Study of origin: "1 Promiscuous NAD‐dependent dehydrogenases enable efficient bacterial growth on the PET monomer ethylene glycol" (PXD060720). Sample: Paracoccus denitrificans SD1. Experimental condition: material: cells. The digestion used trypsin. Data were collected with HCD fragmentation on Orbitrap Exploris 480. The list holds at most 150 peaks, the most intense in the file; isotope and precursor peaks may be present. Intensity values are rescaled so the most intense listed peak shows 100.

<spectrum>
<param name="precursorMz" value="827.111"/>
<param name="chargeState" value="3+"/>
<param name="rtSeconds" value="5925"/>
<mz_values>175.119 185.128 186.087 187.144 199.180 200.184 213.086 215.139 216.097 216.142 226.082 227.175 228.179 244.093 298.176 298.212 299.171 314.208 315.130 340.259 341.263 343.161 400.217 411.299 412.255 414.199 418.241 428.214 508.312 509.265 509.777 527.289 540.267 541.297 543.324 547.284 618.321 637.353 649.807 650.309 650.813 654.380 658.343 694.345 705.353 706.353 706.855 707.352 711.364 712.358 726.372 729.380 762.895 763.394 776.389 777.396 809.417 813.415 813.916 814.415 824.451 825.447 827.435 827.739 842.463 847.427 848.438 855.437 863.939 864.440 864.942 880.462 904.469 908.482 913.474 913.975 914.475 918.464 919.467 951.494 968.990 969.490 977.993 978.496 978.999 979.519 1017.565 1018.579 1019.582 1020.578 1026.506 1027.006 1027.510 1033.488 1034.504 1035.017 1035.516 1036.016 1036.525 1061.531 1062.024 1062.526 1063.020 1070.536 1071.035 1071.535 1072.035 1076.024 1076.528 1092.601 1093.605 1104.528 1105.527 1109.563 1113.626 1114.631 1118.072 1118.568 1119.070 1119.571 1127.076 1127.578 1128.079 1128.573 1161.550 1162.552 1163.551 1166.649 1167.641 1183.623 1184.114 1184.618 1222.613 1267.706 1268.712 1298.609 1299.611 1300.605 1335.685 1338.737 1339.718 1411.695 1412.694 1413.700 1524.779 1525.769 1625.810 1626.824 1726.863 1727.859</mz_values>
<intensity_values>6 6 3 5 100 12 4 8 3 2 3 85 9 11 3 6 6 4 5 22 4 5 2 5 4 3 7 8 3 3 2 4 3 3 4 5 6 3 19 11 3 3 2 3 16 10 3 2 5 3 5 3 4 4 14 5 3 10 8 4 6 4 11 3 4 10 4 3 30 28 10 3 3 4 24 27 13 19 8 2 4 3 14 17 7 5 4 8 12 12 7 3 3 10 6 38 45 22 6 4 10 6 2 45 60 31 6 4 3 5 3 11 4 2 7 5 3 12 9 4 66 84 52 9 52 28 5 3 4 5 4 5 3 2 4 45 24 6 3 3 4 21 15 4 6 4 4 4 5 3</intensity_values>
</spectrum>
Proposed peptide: IILANEVTTLLHGADAAASAEATAR
Confidence in the match: firm, 99%
Chemical formula: C106H179N31O37
Intensity explained: 87%
Backbone bonds with an ion: 22 of 24
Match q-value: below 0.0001
Protein: Tyrosine--tRNA ligase (tyrS, A1B3B3)
Measured neutral mass: 2478.311 Da
Order not fixed by the main ion series: A22-A24
Fragment matches: y1 = 175.12, internal-LA = 185.13, internal-AN = 186.09, internal-TL-28 = 187.14, a2 = 199.18, a2 13C = 200.18, internal-TL = 215.14, internal-NE-28 = 216.10, internal-TL 13C = 216.14, internal-NE-18 = 226.08, b2 = 227.18, b2 13C = 228.18, internal-NE = 244.09, internal-ILA = 298.21, internal-LAN = 299.17, internal-ANE = 315.13, b3 = 340.26, b3 13C = 341.26, internal-NEV = 343.16, b4 = 411.30, internal-ILAN = 412.26, internal-ANEV = 414.20, y4 = 418.24, internal-LANE = 428.21, b5-17 = 508.31, y5 = 547.28, y6 = 618.32, b6-17 = 637.35, y14(2+) = 649.81, y14(2+) 13C = 650.31, y14(2+) 13C2 = 650.81, b6 = 654.38, y7 = 705.35, y7 13C = 706.35, y7 13C2 = 707.35, y16(2+) = 762.90, y16(2+) 13C = 763.39, y8 = 776.39, y8 13C = 777.40, y17(2+) = 813.42, y17(2+) 13C = 813.92, y17(2+) 13C2 = 814.42, y9 = 847.43, y9 13C = 848.44, y18(2+) = 863.94, y18(2+) 13C = 864.44, y18(2+) 13C2 = 864.94, y19-18(2+) = 904.47, y19(2+) = 913.47, y19(2+) 13C = 913.98, y19(2+) 13C2 = 914.48, y10 = 918.46, y10 13C = 919.47, y20-18(2+) = 968.99, y20-18(2+) 13C = 969.49, y20(2+) = 977.99, y20(2+) 13C = 978.50, y20(2+) 13C2 = 979.00, y21-17(2+) = 1026.51, y21-17(2+) 13C = 1027.01, y21-17(2+) 13C2 = 1027.51, y11 = 1033.49, y21(2+) = 1035.02, y21(2+) 13C = 1035.52, y21(2+) 13C2 = 1036.02, y21(2+) 13C3 = 1036.53, y22-18(2+) = 1061.53, y22-17(2+) = 1062.02, y22-17(2+) 13C = 1062.53, y22-17(2+) 13C2 = 1063.02, y22(2+) = 1070.54, y22(2+) 13C = 1071.04, y22(2+) 13C2 = 1071.54, y22(2+) 13C3 = 1072.04, y12 = 1104.53, y12 13C = 1105.53, y23-18(2+) = 1118.07, y23-17(2+) = 1118.57, y23-17(2+) 13C = 1119.07, y23-17(2+) 13C2 = 1119.57, y23(2+) = 1127.08, y23(2+) 13C = 1127.58, y23(2+) 13C2 = 1128.08, y23(2+) 13C3 = 1128.57, y13 = 1161.55, y13 13C = 1162.55, y13 13C2 = 1163.55, y24(2+) = 1183.62, y14 = 1298.61, y14 13C = 1299.61, y14 13C2 = 1300.61, y15 = 1411.70, y15 13C = 1412.69, y15 13C2 = 1413.70, y16 = 1524.78, y17 = 1625.81, y17 13C = 1626.82, y18 = 1726.86, y18 13C = 1727.86